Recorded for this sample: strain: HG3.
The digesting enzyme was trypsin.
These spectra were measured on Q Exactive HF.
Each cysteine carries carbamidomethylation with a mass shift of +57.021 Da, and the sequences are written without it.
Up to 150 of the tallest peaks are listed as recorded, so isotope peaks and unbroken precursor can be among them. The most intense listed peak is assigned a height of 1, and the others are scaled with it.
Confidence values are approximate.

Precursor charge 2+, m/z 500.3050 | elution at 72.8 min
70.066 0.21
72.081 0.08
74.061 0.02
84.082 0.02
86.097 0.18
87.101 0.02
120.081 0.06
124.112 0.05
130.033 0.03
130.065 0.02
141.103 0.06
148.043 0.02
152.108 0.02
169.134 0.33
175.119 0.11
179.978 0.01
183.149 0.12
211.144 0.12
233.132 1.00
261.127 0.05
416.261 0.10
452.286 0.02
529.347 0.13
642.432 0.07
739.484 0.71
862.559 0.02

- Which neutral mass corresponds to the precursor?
  998.595 Da; that is (m/z − 1.00728) times 2.

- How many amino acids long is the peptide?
  A total of 9 residues.

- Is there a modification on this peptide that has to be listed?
  Yes, the peptide bears oxidation on M1.

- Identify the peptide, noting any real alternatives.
  M(ox)IPLIGALR (prob. 99%)

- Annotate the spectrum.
  175.119 y1, 416.261 y4, 529.347 y5, 642.432 y6, 739.484 y7, 261.127 b2, 233.132 a2, 183.149 int(IP-CO), 211.144 int(IP), 452.286 int(PLIGA), 70.066 immonium P, 86.097 immonium L/I, 87.101 immonium L/I isotope